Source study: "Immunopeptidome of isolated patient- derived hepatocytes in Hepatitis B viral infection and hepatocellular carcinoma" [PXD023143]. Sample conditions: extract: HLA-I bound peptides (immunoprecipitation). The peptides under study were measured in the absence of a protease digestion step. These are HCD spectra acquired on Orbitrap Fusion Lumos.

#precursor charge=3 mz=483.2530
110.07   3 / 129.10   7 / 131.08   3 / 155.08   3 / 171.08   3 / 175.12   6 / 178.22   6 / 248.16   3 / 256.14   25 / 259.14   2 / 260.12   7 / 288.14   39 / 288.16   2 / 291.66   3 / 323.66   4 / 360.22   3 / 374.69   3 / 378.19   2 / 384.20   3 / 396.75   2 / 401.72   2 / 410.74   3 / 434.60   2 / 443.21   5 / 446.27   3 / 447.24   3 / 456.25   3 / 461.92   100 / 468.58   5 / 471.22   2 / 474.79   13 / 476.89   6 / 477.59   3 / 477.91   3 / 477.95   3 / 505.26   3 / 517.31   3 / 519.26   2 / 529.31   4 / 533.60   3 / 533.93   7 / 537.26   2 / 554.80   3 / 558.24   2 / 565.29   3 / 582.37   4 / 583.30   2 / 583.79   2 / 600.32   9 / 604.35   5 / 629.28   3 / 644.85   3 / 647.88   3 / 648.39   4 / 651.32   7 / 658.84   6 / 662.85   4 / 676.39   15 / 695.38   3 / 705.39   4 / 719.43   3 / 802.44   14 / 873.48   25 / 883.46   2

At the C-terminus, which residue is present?
The residue is arginine (R).

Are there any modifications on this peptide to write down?
Yes: oxidation on M3.

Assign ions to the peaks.
175.12 y1, 259.14 y2-NH3, 260.12 int TSA, 288.14 b4²⁺, 323.66 b5²⁺, 401.72 y8²⁺, 443.21 b3-NH3, 446.27 y4, 461.92 p-CH4SO³⁺, 517.31 y5, 537.26 b10²⁺, 558.24 b4-NH3, 604.35 y6, 629.28 b5-NH3, 705.39 y7, 802.44 y8, 873.48 y9

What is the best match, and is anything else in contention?
- RRM(ox)DAPTSAAVTR: 0.99

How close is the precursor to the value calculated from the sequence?
Compared with the calculated m/z (483.2527), the error amounts to +0.7 ppm.

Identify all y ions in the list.
y1, y4, y5, y6, y7, y8 and y9.